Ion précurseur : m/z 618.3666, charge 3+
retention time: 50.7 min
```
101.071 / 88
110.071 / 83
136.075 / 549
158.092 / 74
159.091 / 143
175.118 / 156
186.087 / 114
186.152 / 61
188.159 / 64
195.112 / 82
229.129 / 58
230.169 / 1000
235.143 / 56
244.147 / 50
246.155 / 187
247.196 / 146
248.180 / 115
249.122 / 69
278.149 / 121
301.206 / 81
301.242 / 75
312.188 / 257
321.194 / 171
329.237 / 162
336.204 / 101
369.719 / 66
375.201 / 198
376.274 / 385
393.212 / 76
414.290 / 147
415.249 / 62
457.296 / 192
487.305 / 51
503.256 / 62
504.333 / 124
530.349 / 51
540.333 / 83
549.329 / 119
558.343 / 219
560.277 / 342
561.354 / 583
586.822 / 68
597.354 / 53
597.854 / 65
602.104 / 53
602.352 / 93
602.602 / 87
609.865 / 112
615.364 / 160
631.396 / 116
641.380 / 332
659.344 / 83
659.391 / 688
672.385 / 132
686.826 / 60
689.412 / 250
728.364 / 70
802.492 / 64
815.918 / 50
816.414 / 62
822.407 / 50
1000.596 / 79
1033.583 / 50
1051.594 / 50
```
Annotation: 101.07 Q immonium; 230.17 whole tag; 301.24 a1; 312.19 int. PTI; 329.24 b1; 376.27 y1; 393.21 int. TPPP; 457.30 b2; 487.31 y2-17; 504.33 y2; 530.35 a3; 540.33 b3-18; 549.33 y8^2; 558.34 b3; 561.35 y3; 597.85 y9^2; 631.40 a4; 641.38 b4-18; 659.39 b4; 672.39 y4-17; 689.41 y4; 802.49 y5; 1000.60 y7; 1033.58 b8-18; 1051.59 b8
Candidate peptides:
  [+229.1629]-VQTTPPPTIQGQK[+229.1629] [0.99]
PTMs: a TMT 6/10/11-plex tag on the N-terminus and a TMT 6/10/11-plex tag on K13; Formula: C77[13C]8H143N19[15N]2O24; Monoisotopic mass: 1852.0824 Da; Backbone bonds with an ion: 11 of 12; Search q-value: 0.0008; Species: Mus musculus

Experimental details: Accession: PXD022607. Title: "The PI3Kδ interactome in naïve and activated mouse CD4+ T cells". The sample comes from Mus musculus. Conditions of this sample: material: CD4+ T cell blasts; extract: streptavidin affinity purification; mixed: p110δ-AviTag vs control pull-down, unstimulated vs TCR-stimulated. Protease used: trypsin. MS instrument: Q Exactive Plus | fragmentation: HCD.